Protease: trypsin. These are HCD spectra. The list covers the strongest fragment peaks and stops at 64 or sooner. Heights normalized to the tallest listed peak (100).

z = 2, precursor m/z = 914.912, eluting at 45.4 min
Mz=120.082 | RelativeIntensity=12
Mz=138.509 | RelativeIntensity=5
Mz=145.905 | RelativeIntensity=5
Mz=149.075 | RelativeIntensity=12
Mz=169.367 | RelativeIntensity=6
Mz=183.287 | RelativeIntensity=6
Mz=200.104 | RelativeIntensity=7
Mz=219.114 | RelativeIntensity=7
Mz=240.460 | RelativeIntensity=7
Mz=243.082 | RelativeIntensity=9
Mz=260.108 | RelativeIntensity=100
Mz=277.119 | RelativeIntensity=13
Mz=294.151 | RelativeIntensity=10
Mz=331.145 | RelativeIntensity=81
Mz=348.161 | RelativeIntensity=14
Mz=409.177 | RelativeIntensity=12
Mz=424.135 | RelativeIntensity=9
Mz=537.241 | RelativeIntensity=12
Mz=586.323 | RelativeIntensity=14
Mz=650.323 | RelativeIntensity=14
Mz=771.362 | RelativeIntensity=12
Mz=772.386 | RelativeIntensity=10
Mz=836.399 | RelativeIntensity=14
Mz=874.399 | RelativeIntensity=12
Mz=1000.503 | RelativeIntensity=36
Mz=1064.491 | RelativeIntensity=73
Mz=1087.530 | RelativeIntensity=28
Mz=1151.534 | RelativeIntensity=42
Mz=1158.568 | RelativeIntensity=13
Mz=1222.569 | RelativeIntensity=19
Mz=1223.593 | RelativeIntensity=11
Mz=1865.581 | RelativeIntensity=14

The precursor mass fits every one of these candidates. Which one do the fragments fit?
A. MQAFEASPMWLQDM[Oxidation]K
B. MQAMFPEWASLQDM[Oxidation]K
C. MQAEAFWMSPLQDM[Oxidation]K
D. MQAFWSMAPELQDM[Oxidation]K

Pick A, MQAFEASPMWLQDM[Oxidation]K.

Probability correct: 0.99
Annotation: F immonium 120.08 | int QA 200.10 | int AF 219.11 | b2-NH3 243.08 | b2 260.11 | y2-NH3 277.12 | y2 294.15 | b3 331.15 | int AFE 348.16 | y3 409.18 | y4 537.24 | y5-CH4SO 586.32 | y5 650.32 | y6 836.40 | y8-CH4SO 1000.50 | y8 1064.49 | y9-CH4SO 1087.53 | y9 1151.53 | y10-CH4SO 1158.57 | y10 1222.57